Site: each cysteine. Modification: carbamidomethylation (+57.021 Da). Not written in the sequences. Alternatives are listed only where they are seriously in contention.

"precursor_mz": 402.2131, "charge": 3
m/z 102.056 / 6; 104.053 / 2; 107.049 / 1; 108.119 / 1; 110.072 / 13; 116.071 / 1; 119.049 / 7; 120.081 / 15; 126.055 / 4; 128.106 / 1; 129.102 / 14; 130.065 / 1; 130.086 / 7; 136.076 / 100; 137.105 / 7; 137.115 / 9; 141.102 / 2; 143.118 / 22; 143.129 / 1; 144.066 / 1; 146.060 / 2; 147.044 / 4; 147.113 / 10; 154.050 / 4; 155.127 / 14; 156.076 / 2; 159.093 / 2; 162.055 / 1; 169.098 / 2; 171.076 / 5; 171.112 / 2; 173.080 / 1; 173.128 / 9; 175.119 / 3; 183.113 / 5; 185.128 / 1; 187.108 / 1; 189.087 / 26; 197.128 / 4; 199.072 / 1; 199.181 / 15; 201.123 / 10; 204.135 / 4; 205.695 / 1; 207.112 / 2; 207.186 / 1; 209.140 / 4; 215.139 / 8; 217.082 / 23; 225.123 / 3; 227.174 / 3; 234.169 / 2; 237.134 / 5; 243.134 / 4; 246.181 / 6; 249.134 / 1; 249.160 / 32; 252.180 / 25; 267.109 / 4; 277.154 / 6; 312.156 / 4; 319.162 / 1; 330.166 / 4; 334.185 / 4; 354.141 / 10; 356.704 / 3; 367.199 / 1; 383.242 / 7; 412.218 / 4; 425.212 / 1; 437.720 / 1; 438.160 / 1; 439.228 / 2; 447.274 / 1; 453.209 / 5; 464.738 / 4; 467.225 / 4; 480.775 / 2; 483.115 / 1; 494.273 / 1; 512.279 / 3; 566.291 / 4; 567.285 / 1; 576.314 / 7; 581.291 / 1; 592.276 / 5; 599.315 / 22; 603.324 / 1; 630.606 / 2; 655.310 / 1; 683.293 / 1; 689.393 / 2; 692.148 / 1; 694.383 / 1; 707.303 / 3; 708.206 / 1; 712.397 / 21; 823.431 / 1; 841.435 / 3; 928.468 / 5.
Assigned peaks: 147.113: y1 | 246.181: y2 | 383.242: y3 | 512.279: y4 | 599.315: y5 | 712.397: y6 | 356.704: y6^2 | 841.435: y7 | 928.468: y8 | 464.738: y8^2 | 277.154: b2 | 129.102: y1-H2O | 130.086: y1-NH3 | 494.273: y4-H2O | 694.383: y6-H2O | 823.431: y7-H2O | 412.218: y7-H2O^2 | 249.160: a2 | 173.128: internal-LS-CO | 183.113: internal-LS-H2O | 189.087: internal-SE-CO | 199.072: internal-SE-H2O | 201.123: internal-LS | 209.140: internal-HV-CO | 215.139: internal-EL-CO | 217.082: internal-SE | 225.123: internal-EL-H2O | 237.134: internal-HV | 243.134: internal-EL | 267.109: internal-EH | 312.156: internal-LSE-H2O | 330.166: internal-LSE | 354.141: internal-SEH | 453.209: internal-SEHV | 467.225: internal-LSEH | 102.056: E immonium | 110.072: H immonium | 136.076: Y immonium
Call: YLSELSEHVK
Reliability: firm
Modifications: none
Formula: C54H85N13O18
Precursor error: +3.2 ppm
Backbone bonds with an ion: 8 of 9
Protein match: Rho GTPase-activating protein 1 (ARHGAP1, Q07960)
Species: Homo sapiens
Measured neutral mass: 1203.617 Da

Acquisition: Taxon: Homo sapiens. Fragment ions were generated by HCD.